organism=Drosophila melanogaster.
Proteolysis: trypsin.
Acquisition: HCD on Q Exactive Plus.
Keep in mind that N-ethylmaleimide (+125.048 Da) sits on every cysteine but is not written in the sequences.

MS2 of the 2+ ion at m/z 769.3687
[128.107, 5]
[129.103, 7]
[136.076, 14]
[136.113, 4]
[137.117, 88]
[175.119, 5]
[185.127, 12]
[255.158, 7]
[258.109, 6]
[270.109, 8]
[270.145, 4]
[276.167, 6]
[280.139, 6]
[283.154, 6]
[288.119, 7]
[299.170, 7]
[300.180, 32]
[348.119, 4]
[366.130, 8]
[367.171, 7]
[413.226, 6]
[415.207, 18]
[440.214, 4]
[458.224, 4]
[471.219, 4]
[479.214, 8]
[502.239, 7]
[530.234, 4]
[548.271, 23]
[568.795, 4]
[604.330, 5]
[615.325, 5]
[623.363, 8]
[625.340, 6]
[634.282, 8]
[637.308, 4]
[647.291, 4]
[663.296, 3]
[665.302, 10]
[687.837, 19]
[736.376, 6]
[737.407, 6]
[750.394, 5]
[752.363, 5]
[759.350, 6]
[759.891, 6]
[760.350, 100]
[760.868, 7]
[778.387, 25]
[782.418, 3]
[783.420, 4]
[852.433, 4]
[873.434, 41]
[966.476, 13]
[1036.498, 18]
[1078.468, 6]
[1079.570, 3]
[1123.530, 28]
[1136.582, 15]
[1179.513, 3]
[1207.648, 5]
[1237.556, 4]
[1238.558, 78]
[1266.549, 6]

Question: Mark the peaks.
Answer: y1 +R[+10.0083] at 185.127; y4 +AYE at 548.271; y5 +D at 663.296; y6 +P at 760.350; y7 +L at 873.434; y8 +Y at 1036.498; y9 +S at 1123.530; y10 +D at 1238.558; y11++ +K[+8.0142] at 687.837; b2 +YK[+8.0142] at 300.180; b3 +D at 415.207; b4 +S at 502.239; b5 +Y at 665.302; b6 +L at 778.387; b2-NH3 at 283.154; b5-H2O at 647.291; a5 at 637.308; a6 at 750.394; int. DSY-H2O at 348.119; int. DSY at 366.130; int. DSYL at 479.214; immonium Y at 136.076

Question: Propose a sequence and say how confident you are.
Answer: YK[+8.0142]DSYLPDAYER[+10.0083] [0.99]

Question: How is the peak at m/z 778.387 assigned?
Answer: The signal at m/z 778.387 is annotated b6: the first 6 residues (YKDSYL), charge 1+.